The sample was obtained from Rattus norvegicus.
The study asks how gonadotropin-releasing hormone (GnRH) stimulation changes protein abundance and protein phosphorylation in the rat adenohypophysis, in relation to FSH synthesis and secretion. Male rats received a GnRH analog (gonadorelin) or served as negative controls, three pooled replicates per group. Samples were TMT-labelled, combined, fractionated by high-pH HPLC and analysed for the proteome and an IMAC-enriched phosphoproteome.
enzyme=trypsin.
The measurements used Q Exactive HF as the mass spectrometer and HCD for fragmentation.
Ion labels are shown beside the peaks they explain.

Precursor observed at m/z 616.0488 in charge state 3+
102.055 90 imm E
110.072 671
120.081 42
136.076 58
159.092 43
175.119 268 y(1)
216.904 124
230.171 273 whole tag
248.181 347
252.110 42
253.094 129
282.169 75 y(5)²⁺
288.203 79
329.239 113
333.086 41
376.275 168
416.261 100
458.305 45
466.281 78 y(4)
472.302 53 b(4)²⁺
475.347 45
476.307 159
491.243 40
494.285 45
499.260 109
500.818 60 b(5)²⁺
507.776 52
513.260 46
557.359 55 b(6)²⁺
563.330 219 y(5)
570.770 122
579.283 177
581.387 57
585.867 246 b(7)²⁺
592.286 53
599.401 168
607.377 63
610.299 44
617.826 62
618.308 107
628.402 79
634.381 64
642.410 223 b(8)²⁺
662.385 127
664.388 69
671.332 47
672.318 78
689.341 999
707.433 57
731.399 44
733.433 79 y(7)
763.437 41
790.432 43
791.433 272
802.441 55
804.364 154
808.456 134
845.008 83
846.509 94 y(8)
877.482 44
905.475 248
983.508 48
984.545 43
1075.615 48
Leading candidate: [TMT6plex]-K[TMT6plex]LNEGLGLPPPPR
Match probability: 99%
Molecular formula: C79[13C]8H146N20[15N]2O21; Cleavages seen: 7 of 12; Protein's organism: Rattus norvegicus; Stretches of unproven order: K1-E4